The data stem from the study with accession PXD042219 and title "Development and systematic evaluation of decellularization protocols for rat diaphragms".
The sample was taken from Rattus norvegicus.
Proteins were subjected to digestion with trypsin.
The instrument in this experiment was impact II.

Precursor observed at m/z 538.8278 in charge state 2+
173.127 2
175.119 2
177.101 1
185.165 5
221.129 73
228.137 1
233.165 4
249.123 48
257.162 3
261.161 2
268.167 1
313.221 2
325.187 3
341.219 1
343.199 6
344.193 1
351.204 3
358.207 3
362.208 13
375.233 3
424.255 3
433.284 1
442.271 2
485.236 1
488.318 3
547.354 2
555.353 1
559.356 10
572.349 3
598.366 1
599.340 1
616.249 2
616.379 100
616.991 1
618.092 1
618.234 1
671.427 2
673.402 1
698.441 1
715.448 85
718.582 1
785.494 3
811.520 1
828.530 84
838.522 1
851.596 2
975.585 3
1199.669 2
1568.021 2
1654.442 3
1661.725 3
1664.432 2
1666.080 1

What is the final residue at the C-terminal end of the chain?
Arginine, written R.

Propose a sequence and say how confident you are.
TFLVGALTVR 0.99

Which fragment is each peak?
{"175.119": "y1", "221.129": "a2", "233.165": "int(FL-CO)", "249.123": "b2", "257.162": "y2-NH3", "261.161": "int(FL)", "341.219": "int(LVGA)", "343.199": "int(GALT)", "344.193": "b3-H2O", "358.207": "y3-NH3", "362.208": "b3", "375.233": "y3", "488.318": "y4", "559.356": "y5", "598.366": "y6-H2O", "616.379": "y6", "715.448": "y7", "828.530": "y8"}

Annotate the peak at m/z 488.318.
The peak at m/z 488.318 is the ion y4, which here means the last 4 residues (LTVR), charge 1+.

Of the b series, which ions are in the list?
b2 and b3.